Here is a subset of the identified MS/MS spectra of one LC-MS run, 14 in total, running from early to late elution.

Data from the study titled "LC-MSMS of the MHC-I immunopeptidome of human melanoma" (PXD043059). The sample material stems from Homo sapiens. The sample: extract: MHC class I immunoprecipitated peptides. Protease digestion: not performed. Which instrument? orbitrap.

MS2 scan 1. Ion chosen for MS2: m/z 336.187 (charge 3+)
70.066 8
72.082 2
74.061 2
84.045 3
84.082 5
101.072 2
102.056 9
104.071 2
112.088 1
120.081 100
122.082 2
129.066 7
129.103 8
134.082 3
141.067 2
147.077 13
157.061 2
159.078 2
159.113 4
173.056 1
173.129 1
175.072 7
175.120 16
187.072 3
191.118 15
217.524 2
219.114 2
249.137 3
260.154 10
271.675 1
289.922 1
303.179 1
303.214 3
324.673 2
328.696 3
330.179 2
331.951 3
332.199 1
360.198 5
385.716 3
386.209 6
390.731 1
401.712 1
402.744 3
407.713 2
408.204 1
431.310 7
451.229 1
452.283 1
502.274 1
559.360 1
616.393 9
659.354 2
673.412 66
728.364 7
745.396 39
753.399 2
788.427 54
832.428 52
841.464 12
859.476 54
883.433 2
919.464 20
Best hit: FADGGQKKR (very strong)
Intensity explained: 71%
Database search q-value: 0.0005
Peak identities:
| m/z | ion |
|---|---|
| 84.05 | imm(Q-17) |
| 84.08 | imm(K-17) |
| 101.07 | imm(Q) |
| 112.09 | imm(R-17) |
| 120.08 | imm(F) |
| 159.08 | AD-28 internal |
| 173.06 | DG internal |
| 175.12 | y1 |
| 187.07 | AD internal |
| 191.12 | a2 |
| 219.11 | b2 |
| 271.68 | y4-17^2 |
| 303.21 | y2 |
| 328.70 | y6-17^2 |
| 330.18 | parent-18^3 |
| 385.72 | y7-18^2 |
| 386.21 | y7-17^2 |
| 407.71 | b8-18^2 |
| 408.20 | b8-17^2 |
| 431.31 | y3 |
| 559.36 | y4 |
| 616.39 | y5 |
| 673.41 | y6 |
| 788.43 | y7 |
| 832.43 | b8 |
| 841.46 | y8-18 |
| 859.48 | y8 |

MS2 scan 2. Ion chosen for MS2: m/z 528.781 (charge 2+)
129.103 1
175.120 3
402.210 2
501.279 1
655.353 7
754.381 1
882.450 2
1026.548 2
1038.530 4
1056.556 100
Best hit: SSARPSPAQR (strong)
Intensity explained: 94%
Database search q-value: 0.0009
Organism: Homo sapiens
Peak identities:
| m/z | ion |
|---|---|
| 175.12 | y1 |
| 402.21 | b4 |
| 655.35 | y6 |
| 754.38 | b8 |
| 882.45 | b9 |
| 1056.56 | parent |

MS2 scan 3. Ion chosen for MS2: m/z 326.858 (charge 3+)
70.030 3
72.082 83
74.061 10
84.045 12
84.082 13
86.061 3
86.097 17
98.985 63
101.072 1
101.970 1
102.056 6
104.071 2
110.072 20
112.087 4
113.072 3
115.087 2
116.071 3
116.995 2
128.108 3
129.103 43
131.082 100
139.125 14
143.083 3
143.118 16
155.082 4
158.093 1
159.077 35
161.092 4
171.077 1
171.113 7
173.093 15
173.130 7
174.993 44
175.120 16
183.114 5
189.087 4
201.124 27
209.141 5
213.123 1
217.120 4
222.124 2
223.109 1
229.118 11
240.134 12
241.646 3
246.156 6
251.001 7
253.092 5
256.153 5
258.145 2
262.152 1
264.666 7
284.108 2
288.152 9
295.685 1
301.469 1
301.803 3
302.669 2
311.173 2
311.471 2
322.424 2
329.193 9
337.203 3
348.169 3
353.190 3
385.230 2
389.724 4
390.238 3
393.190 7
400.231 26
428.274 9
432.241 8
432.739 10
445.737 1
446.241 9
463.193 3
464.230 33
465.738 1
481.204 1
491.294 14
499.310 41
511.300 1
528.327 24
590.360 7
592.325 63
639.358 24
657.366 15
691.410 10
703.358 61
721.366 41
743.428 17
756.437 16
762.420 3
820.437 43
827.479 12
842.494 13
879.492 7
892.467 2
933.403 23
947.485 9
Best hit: VTSTVTKSR (very strong)
Intensity explained: 17%
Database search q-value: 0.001
Organism: Homo sapiens
Peak identities:
| m/z | ion |
|---|---|
| 72.08 | imm(V) |
| 74.06 | imm(T) |
| 84.08 | imm(K-17) |
| 112.09 | imm(R-17) |
| 158.09 | y1-17 |
| 173.13 | a2 |
| 175.12 | y1 |
| 183.11 | b2-18 |
| 201.12 | b2 |
| 262.15 | y2 |
| 288.15 | b3 |
| 295.69 | y5^2 |
| 337.20 | y6-18^2 |
| 389.72 | y7^2 |
| 491.29 | y4 |
| 590.36 | y5 |
| 691.41 | y6 |
| 879.49 | y8 |
Another precursor seems to contribute: SAVEKAM(ox)AR/3 at m/z 326.84, with b2 159.08, y2 246.16, b3 258.15, y3 393.19, y4 464.23, y5 592.33, y6 721.37, y7 820.44

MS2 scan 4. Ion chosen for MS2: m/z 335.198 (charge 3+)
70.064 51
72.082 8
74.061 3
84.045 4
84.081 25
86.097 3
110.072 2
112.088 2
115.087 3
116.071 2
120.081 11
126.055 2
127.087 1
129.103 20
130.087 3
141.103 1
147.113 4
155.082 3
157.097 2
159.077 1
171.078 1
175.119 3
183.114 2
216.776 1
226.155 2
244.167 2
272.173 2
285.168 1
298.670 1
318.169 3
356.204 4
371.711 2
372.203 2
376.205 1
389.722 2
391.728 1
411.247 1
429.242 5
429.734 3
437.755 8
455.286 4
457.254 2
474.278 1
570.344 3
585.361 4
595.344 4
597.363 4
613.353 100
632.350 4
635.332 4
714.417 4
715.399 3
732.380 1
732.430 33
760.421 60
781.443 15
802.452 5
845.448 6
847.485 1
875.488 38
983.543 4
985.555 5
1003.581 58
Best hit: RAAGTRFPK (very strong)
Intensity explained: 71%
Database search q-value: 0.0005
Organism: Homo sapiens
Peak identities:
| m/z | ion |
|---|---|
| 70.06 | imm(P) |
| 74.06 | y1^2 |
| 84.08 | imm(K-17) |
| 112.09 | imm(R-17) |
| 120.08 | imm(F) |
| 129.10 | y1-18 |
| 130.09 | y1-17 |
| 147.11 | y1 |
| 159.08 | GT internal |
| 226.16 | y2-18 |
| 244.17 | y2 |
| 298.67 | b6-17^2 |
| 356.20 | b4 |
| 371.71 | b7-18^2 |
| 372.20 | b7-17^2 |
| 429.24 | b8^2 |
| 457.25 | b5 |
| 585.36 | a6 |
| 595.34 | b6-18 |
| 613.35 | b6 |
| 732.43 | a7 |
| 760.42 | b7 |
| 847.49 | y8 |
| 1003.58 | parent |

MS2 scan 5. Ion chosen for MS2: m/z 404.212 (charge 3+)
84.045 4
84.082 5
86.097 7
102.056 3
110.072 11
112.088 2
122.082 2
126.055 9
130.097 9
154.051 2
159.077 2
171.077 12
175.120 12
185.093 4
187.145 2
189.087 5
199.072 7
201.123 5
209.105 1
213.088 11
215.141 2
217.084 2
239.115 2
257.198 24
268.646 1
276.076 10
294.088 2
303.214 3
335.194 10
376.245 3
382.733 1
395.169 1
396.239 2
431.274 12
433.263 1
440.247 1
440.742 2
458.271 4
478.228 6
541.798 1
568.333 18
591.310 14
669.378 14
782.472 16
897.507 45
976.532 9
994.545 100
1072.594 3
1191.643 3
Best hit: ESPDITHQKR (very strong)
Intensity explained: 73%
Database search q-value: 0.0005
Organism: Homo sapiens
Peak identities:
| m/z | ion |
|---|---|
| 84.05 | imm(E-18) |
| 84.08 | imm(K-17) |
| 86.10 | imm(L/I) |
| 102.06 | a1 |
| 110.07 | imm(H) |
| 112.09 | imm(R-17) |
| 175.12 | y1 |
| 185.09 | SP internal |
| 187.15 | IT-28 internal |
| 189.09 | a2 |
| 199.07 | b2-18 |
| 213.09 | PD internal |
| 215.14 | IT internal |
| 217.08 | b2 |
| 239.12 | TH internal |
| 303.21 | y2 |
| 335.19 | y5^2 |
| 382.73 | y6-18^2 |
| 431.27 | y3 |
| 440.25 | y7-18^2 |
| 440.74 | y7-17^2 |
| 568.33 | y4 |
| 669.38 | y5 |
| 782.47 | y6 |
| 897.51 | y7 |
| 976.53 | y8-18 |
| 994.55 | y8 |

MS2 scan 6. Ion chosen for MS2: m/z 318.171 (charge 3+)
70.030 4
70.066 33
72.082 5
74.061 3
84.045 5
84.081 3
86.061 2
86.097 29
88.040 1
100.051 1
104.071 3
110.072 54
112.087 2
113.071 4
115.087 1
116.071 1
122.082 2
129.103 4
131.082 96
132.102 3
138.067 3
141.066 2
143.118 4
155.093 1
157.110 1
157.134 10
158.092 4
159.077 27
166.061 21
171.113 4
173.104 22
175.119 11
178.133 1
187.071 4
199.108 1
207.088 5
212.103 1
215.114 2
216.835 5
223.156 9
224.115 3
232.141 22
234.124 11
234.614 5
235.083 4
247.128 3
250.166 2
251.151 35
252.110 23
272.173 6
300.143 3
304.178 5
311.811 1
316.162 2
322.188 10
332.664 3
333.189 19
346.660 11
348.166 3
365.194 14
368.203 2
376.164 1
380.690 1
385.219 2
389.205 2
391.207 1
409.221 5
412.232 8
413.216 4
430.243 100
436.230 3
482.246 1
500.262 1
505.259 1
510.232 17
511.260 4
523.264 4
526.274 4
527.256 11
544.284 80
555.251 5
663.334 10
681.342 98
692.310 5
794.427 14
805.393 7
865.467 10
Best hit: SAIHNPTGR (very strong)
Intensity explained: 78%
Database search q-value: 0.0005
Organism: Homo sapiens
Peak identities:
| m/z | ion |
|---|---|
| 70.07 | imm(P) |
| 74.06 | imm(T) |
| 86.10 | imm(L/I) |
| 110.07 | imm(H) |
| 112.09 | imm(R-17) |
| 131.08 | a2 |
| 141.07 | b2-18 |
| 157.11 | y1-18 |
| 158.09 | y1-17 |
| 159.08 | b2 |
| 171.11 | PT-28 internal |
| 175.12 | y1 |
| 199.11 | PT internal |
| 212.10 | NP internal |
| 215.11 | y2-17 |
| 223.16 | IH-28 internal |
| 224.12 | HN-28 internal |
| 232.14 | y2 |
| 251.15 | IH internal |
| 252.11 | HN internal |
| 316.16 | y3-17 |
| 322.19 | AIH internal |
| 332.66 | y6-17^2 |
| 333.19 | y3 |
| 365.19 | IHN internal |
| 380.69 | b8-18^2 |
| 389.21 | y7-17^2 |
| 391.21 | b4-18 |
| 409.22 | b4 |
| 412.23 | y4-18 |
| 413.22 | y4-17 |
| 430.24 | y4 |
| 436.23 | AIHN internal |
| 523.26 | b5 |
| 526.27 | y5-18 |
| 527.26 | y5-17 |
| 544.28 | y5 |
| 663.33 | y6-18 |
| 681.34 | y6 |
| 794.43 | y7 |
| 865.47 | y8 |

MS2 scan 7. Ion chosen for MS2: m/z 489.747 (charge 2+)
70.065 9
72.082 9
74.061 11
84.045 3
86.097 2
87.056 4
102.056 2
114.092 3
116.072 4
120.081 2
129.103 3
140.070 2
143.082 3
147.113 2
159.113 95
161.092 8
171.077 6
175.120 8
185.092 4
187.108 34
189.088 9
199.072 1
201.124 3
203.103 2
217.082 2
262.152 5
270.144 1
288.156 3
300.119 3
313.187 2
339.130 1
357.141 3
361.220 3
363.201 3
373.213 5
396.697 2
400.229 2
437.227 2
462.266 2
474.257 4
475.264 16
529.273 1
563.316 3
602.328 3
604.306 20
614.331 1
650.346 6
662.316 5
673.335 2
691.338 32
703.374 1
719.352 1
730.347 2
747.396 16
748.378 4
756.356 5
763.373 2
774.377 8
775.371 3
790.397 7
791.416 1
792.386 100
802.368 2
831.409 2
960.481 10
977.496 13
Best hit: SVTSENVSR (very strong)
Intensity explained: 72%
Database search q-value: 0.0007
Organism: Homo sapiens
Peak identities:
| m/z | ion |
|---|---|
| 72.08 | imm(V) |
| 74.06 | imm(T) |
| 84.05 | imm(E-18) |
| 87.06 | imm(N) |
| 102.06 | imm(E) |
| 159.11 | a2 |
| 161.09 | TS-28 internal |
| 171.08 | TS-18 internal |
| 175.12 | y1 |
| 187.11 | b2 |
| 189.09 | TS internal |
| 199.07 | SE-18 internal |
| 201.12 | VT internal |
| 217.08 | SE internal |
| 262.15 | y2 |
| 270.14 | b3-18 |
| 288.16 | b3 |
| 361.22 | y3 |
| 396.70 | y7^2 |
| 437.23 | y8-18^2 |
| 475.26 | y4 |
| 604.31 | y5 |
| 691.34 | y6 |
| 774.38 | y7-18 |
| 792.39 | y7 |

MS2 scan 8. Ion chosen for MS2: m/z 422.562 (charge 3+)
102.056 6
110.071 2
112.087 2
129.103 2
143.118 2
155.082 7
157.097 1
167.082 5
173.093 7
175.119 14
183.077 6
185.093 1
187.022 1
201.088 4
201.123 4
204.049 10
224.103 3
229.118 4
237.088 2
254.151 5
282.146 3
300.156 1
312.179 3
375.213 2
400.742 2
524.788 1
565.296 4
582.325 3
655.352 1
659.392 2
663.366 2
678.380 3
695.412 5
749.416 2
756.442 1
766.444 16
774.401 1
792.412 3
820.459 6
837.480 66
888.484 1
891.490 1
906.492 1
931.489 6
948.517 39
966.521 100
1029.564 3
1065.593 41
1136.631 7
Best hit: EAVEAAINRHR (very strong)
Intensity explained: 85%
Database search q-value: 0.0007
Organism: Homo sapiens
Peak identities:
| m/z | ion |
|---|---|
| 102.06 | a1 |
| 110.07 | imm(H) |
| 112.09 | imm(R-17) |
| 173.09 | a2 |
| 175.12 | y1 |
| 183.08 | b2-18 |
| 201.09 | b2 |
| 201.12 | VE-28 internal |
| 229.12 | VE internal |
| 282.15 | b3-18 |
| 300.16 | b3 |
| 312.18 | y2 |
| 375.21 | y6-17^2 |
| 524.79 | y9-17^2 |
| 565.30 | y4-17 |
| 582.33 | y4 |
| 678.38 | y5-17 |
| 695.41 | y5 |
| 749.42 | y6-17 |
| 766.44 | y6 |
| 820.46 | y7-17 |
| 837.48 | y7 |
| 948.52 | y8-18 |
| 966.52 | y8 |
| 1065.59 | y9 |
| 1136.63 | y10 |

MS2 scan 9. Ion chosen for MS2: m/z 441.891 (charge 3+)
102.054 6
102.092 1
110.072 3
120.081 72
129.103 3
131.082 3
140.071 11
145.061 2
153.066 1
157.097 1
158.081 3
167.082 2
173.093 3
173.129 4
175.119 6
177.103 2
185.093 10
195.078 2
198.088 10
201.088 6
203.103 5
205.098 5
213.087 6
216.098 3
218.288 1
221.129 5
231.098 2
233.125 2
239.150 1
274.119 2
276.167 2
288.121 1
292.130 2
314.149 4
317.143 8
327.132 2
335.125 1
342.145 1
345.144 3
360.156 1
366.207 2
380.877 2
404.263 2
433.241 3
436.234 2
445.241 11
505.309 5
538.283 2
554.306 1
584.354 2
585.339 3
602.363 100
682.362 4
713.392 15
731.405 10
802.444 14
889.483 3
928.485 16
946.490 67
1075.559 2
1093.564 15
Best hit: ETFGSAEPTKTR (very strong)
Intensity explained: 83%
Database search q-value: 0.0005
Organism: Homo sapiens
Peak identities:
| m/z | ion |
|---|---|
| 102.05 | a1 |
| 120.08 | imm(F) |
| 145.06 | GS internal |
| 173.09 | AE-28 internal |
| 175.12 | y1 |
| 177.10 | FG-28 internal |
| 198.09 | GSA-18 internal |
| 201.09 | AE internal |
| 203.10 | a2 |
| 205.10 | FG internal |
| 213.09 | b2-18 |
| 216.10 | GSA internal |
| 231.10 | b2 |
| 274.12 | FGS-18 internal |
| 276.17 | y2 |
| 288.12 | SAE internal |
| 292.13 | FGS internal |
| 360.16 | b3-18 |
| 366.21 | y6^2 |
| 404.26 | y3 |
| 436.23 | y8-18^2 |
| 445.24 | y8^2 |
| 505.31 | y4 |
| 538.28 | y10-18^2 |
| 584.35 | y5-18 |
| 585.34 | y5-17 |
| 602.36 | y5 |
| 713.39 | y6-18 |
| 731.41 | y6 |
| 802.44 | y7 |
| 889.48 | y8 |
| 928.49 | y9-18 |
| 946.49 | y9 |
| 1075.56 | y10-18 |
| 1093.56 | y10 |

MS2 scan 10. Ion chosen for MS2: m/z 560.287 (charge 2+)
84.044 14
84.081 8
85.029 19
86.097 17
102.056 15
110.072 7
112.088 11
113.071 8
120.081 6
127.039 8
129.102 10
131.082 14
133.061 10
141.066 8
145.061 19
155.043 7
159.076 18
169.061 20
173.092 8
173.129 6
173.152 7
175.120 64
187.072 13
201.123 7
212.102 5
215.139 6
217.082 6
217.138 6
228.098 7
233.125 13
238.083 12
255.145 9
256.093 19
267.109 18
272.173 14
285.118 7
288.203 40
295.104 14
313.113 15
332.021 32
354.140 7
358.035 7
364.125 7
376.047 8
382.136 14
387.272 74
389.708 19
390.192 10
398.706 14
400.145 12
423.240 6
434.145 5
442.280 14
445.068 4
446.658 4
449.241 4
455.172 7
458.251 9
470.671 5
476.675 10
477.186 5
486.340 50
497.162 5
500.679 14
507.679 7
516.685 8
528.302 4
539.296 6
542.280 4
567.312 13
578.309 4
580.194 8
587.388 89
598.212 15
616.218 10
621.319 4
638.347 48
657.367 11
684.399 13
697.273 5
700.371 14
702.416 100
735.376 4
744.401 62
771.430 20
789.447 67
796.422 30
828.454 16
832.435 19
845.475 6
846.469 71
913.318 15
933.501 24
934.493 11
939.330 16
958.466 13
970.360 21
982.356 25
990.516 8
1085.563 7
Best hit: EGSGSDTVVIR (very strong)
Intensity explained: 51%
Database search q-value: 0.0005
Organism: Homo sapiens
Peak identities:
| m/z | ion |
|---|---|
| 84.04 | imm(E-18) |
| 86.10 | imm(L/I) |
| 102.06 | a1 |
| 112.09 | imm(R-17) |
| 145.06 | GS internal |
| 159.08 | a2 |
| 169.06 | b2-18 |
| 173.13 | TV-28 internal |
| 175.12 | y1 |
| 187.07 | b2 |
| 201.12 | TV internal |
| 217.08 | DT internal |
| 256.09 | b3-18 |
| 288.20 | y2 |
| 313.11 | b4-18 |
| 387.27 | y3 |
| 400.15 | b5-18 |
| 458.25 | y9-18^2 |
| 486.34 | y4 |
| 587.39 | y5 |
| 616.22 | b7-18 |
| 684.40 | y6-18 |
| 702.42 | y6 |
| 771.43 | y7-18 |
| 789.45 | y7 |
| 828.45 | y8-18 |
| 846.47 | y8 |
| 933.50 | y9 |
| 990.52 | y10 |

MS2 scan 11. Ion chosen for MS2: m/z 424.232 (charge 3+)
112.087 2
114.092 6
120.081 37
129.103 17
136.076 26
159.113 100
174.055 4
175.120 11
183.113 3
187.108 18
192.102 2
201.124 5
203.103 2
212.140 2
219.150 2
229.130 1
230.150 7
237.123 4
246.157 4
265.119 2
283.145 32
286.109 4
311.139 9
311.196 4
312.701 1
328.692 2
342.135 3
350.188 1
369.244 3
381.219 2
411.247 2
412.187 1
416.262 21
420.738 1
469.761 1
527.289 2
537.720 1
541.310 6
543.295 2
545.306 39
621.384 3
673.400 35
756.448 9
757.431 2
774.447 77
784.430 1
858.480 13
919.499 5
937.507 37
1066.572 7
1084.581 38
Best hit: SVFYTKEGIAR (very strong)
Intensity explained: 84%
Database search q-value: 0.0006
Organism: Homo sapiens
Peak identities:
| m/z | ion |
|---|---|
| 112.09 | imm(R-17) |
| 120.08 | imm(F) |
| 136.08 | imm(Y) |
| 159.11 | a2 |
| 175.12 | y1 |
| 187.11 | b2 |
| 212.14 | TK-18 internal |
| 229.13 | y2-17 |
| 230.15 | TK internal |
| 237.12 | YT-28 internal |
| 246.16 | y2 |
| 265.12 | YT internal |
| 283.15 | FY-28 internal |
| 311.14 | FY internal |
| 328.69 | y6-17^2 |
| 412.19 | FYT internal |
| 416.26 | y4 |
| 527.29 | y5-18 |
| 545.31 | y5 |
| 673.40 | y6 |
| 774.45 | y7 |
| 919.50 | y8-18 |
| 937.51 | y8 |
| 1066.57 | y9-18 |
| 1084.58 | y9 |

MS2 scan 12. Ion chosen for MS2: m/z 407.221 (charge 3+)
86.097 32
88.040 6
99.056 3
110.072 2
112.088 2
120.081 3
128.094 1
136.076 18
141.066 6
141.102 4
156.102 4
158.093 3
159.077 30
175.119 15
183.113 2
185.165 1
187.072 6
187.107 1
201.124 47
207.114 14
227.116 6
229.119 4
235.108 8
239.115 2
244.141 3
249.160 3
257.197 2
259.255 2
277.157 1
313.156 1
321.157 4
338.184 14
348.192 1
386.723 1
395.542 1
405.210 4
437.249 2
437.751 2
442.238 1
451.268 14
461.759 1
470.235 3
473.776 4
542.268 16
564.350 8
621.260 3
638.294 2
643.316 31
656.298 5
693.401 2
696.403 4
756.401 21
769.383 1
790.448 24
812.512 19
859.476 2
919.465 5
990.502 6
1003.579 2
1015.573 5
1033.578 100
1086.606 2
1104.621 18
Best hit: DASRPELLYR (very strong)
Intensity explained: 58%
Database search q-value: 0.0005
Organism: Homo sapiens
Peak identities:
| m/z | ion |
|---|---|
| 86.10 | imm(L/I) |
| 88.04 | a1 |
| 112.09 | imm(R-17) |
| 136.08 | imm(Y) |
| 158.09 | y1-17 |
| 159.08 | a2 |
| 175.12 | y1 |
| 187.07 | b2 |
| 244.14 | SR internal |
| 249.16 | LY-28 internal |
| 277.16 | LY internal |
| 321.16 | y2-17 |
| 338.18 | y2 |
| 386.72 | y6-18^2 |
| 451.27 | y3 |
| 470.24 | SRPE internal |
| 473.78 | y7^2 |
| 564.35 | y4 |
| 638.29 | b6-18 |
| 656.30 | b6 |
| 693.40 | y5 |
| 769.38 | b7 |
| 790.45 | y6 |
| 1015.57 | y8-18 |
| 1033.58 | y8 |
| 1086.61 | y9-18 |
| 1104.62 | y9 |

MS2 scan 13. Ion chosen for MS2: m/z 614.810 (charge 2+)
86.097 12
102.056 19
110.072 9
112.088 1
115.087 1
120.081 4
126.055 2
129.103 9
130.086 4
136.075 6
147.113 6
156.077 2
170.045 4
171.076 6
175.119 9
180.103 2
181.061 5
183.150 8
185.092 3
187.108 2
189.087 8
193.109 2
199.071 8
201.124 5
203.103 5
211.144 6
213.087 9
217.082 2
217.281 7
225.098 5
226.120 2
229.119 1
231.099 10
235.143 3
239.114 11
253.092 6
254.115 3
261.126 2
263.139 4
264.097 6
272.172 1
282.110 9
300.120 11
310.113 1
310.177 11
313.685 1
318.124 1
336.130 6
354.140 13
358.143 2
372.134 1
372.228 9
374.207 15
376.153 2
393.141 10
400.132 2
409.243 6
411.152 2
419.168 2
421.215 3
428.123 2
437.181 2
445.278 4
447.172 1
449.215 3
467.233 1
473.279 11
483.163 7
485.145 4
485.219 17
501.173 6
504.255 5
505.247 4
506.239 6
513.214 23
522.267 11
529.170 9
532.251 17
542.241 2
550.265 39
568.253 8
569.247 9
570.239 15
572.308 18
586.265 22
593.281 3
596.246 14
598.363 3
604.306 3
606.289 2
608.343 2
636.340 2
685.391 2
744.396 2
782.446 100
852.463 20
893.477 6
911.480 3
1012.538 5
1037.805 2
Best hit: ESTEPIYVYK (very strong)
Intensity explained: 36%
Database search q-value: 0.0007
Organism: Homo sapiens
Peak identities:
| m/z | ion |
|---|---|
| 86.10 | imm(L/I) |
| 102.06 | a1 |
| 129.10 | y1-18 |
| 130.09 | y1-17 |
| 136.08 | imm(Y) |
| 147.11 | y1 |
| 189.09 | a2 |
| 199.07 | b2-18 |
| 217.08 | b2 |
| 300.12 | b3-18 |
| 310.18 | y2 |
| 374.21 | PIY internal |
| 409.24 | y3 |
| 447.17 | b4 |
| 473.28 | PIYV internal |
| 572.31 | y4 |
| 606.29 | parent-17^2 |
| 636.34 | PIYVY internal |
| 685.39 | y5 |
| 782.45 | y6 |
| 893.48 | y7-18 |
| 911.48 | y7 |
| 1012.54 | y8 |

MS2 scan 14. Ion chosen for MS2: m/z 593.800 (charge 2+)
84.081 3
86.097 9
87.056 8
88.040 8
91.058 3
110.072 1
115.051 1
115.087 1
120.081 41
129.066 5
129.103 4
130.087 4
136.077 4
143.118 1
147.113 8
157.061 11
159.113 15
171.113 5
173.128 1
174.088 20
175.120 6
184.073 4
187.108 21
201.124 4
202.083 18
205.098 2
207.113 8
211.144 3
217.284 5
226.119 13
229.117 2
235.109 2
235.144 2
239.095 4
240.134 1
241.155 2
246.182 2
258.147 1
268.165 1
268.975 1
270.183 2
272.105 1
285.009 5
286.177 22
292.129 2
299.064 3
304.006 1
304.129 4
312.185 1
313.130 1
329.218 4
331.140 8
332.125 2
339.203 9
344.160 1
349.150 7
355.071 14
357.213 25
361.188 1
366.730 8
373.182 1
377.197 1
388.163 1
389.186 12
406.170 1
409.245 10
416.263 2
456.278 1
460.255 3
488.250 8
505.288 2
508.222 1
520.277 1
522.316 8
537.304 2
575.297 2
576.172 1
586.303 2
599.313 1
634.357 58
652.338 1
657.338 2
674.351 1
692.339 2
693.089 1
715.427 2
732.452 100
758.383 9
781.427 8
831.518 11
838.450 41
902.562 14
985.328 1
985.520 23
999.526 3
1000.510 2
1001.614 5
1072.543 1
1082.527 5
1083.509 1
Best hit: NSFGFPQYVK (very strong)
Intensity explained: 40%
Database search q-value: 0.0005
Organism: Homo sapiens
Peak identities:
| m/z | ion |
|---|---|
| 84.08 | imm(K-17) |
| 87.06 | a1 |
| 120.08 | imm(F) |
| 129.10 | y1-18 |
| 130.09 | y1-17 |
| 136.08 | imm(Y) |
| 147.11 | y1 |
| 174.09 | a2 |
| 184.07 | b2-18 |
| 202.08 | b2 |
| 246.18 | y2 |
| 292.13 | SFG internal |
| 331.14 | b3-18 |
| 332.13 | b3-17 |
| 349.15 | b3 |
| 388.16 | b4-18 |
| 406.17 | b4 |
| 409.25 | y3 |
| 488.25 | PQYV internal |
| 520.28 | y4-17 |
| 537.30 | y4 |
| 634.36 | y5 |
| 781.43 | y6 |
| 838.45 | y7 |
| 985.52 | y8 |
| 1072.54 | y9 |
Another precursor seems to contribute: SVVAVPLPLHR/2 at m/z 594.37, with y1 175.12, b2 187.11, b3 286.18, b4 357.21, y4 522.32, y6 732.45, y7 831.52, y8 902.56